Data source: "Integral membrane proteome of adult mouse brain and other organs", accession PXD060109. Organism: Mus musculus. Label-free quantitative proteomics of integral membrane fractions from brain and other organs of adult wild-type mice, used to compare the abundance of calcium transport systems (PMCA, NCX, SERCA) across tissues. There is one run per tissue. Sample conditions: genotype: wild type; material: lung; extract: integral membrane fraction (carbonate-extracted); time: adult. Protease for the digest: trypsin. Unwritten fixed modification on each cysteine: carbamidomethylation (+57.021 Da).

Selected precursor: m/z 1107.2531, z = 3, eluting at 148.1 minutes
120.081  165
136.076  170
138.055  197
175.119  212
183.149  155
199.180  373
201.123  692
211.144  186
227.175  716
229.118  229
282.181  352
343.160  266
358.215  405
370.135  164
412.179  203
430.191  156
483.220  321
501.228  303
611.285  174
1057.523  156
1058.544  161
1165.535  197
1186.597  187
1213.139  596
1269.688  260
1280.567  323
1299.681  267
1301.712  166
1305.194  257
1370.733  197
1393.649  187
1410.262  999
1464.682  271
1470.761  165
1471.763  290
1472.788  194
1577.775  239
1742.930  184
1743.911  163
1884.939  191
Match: no confident match
Precursor neutral mass: 3318.737 Da